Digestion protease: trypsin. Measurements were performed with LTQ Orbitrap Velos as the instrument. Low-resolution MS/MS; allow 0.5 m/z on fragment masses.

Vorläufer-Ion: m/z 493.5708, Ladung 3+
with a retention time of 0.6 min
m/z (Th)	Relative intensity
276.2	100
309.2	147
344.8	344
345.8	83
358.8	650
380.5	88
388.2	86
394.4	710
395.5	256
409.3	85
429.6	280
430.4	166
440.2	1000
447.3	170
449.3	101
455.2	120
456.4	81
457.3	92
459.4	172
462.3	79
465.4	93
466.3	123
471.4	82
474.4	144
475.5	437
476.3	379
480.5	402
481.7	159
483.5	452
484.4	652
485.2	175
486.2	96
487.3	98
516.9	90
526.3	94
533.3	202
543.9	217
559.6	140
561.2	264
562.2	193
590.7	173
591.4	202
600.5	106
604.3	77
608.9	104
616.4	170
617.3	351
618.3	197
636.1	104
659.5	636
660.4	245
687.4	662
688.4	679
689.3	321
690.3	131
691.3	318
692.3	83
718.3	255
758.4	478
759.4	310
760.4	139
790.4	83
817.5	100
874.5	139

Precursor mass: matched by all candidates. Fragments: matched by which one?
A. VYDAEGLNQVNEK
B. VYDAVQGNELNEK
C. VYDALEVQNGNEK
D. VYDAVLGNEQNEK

VYDALEVQNGNEK (C). Count the b and y ions that match: 6 for A, 5 for B, 12 for C and 7 for D.

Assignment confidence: 99%
Labelled peaks: 691.3 b6; 561.2 y5; 459.4 y8²⁺; 447.3 y4; 608.9 y11²⁺; 449.3 b4; 276.2 y2; 516.9 b9²⁺; 790.4 b7; 692.3 b6+i